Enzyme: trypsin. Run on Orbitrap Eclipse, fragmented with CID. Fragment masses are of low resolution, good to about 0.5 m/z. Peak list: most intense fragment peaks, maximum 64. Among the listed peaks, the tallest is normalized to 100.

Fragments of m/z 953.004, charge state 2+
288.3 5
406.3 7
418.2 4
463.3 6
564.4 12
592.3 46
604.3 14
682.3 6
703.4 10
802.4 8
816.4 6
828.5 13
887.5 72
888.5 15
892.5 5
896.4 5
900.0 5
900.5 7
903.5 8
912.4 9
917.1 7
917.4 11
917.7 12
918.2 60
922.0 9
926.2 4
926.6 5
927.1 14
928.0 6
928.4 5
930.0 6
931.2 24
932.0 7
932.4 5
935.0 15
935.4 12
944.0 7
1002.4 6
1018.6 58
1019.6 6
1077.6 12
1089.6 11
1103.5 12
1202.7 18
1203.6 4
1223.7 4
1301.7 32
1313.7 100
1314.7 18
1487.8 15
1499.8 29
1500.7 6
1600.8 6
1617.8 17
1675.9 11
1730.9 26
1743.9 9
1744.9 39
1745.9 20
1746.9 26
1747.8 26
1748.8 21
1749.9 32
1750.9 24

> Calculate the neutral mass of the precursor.
1903.993 Da, calculated as (m/z − 1.00728) × 2.

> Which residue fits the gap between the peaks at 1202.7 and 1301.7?
A difference of 99.0 is observed; it matches valine (V), residue mass 99.1.

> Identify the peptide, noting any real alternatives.
(tmtpro)-TGEPLTDALVWQDR, 0.99

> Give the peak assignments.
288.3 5 n/a
406.3 7 b1
418.2 4 y3
463.3 6 b2
564.4 12 a3
592.3 46 b3
604.3 14 y4
682.3 6 n/a
703.4 10 y5
802.4 8 b5
816.4 6 y6
828.5 13 n/a
887.5 72 y7
888.5 15 y7 13C
892.5 5 n/a
896.4 5 n/a
900.0 5 n/a
900.5 7 n/a
903.5 8 b6
912.4 9 n/a
917.1 7 n/a
917.4 11 n/a
917.7 12 n/a
918.2 60 n/a
922.0 9 n/a
926.2 4 n/a
926.6 5 n/a
927.1 14 n/a
928.0 6 n/a
928.4 5 n/a
930.0 6 n/a
931.2 24 n/a
932.0 7 n/a
932.4 5 n/a
935.0 15 n/a
935.4 12 n/a
944.0 7 precursor-H2O 2+
1002.4 6 y8
1018.6 58 b7
1019.6 6 b7 13C
1077.6 12 n/a
1089.6 11 b8
1103.5 12 y9
1202.7 18 b9
1203.6 4 b9 13C
1223.7 4 n/a
1301.7 32 b10
1313.7 100 y11
1314.7 18 y11 13C
1487.8 15 b11
1499.8 29 y13
1500.7 6 y13 13C
1600.8 6 n/a
1617.8 17 n/a
1675.9 11 n/a
1730.9 26 b13
1743.9 9 n/a
1744.9 39 n/a
1745.9 20 n/a
1746.9 26 n/a
1747.8 26 n/a
1748.8 21 n/a
1749.9 32 n/a
1750.9 24 n/a

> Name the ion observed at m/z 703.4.
That peak, m/z 703.4, is y5: the last 5 residues (VWQDR), charge 1+.

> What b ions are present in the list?
b1, b2, b3, b5, b6, b7, b8, b9, b10, b11 and b13.